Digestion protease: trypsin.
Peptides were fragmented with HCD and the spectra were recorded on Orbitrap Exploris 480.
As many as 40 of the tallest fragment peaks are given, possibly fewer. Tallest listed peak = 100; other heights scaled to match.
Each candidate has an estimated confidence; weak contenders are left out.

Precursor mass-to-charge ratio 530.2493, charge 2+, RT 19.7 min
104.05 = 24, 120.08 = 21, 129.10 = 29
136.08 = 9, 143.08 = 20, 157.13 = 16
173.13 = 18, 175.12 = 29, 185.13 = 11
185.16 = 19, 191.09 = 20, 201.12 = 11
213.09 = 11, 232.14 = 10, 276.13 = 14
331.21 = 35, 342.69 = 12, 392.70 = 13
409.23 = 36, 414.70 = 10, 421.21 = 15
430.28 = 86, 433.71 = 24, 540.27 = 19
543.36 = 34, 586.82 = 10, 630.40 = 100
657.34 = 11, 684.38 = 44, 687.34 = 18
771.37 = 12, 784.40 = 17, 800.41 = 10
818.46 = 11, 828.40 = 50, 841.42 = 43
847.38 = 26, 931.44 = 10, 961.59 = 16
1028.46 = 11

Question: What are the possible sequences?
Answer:
1. SMGPFMPHR 99%

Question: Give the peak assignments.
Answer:
y1 175.12
y3 409.23
y4 540.27
y5 687.34
y6 784.40
y6^2+ 392.70
y7 841.42
y7^2+ 421.21
a2 191.09
imm M 104.05
imm F 120.08
Likely co-fragmented peptide: LDRNTGNGMSIVVGR (3+), giving y2 232.14, y3 331.21, y4 430.28, y5 543.36, y6 630.40, b7 771.37, y8 818.46, b8 828.40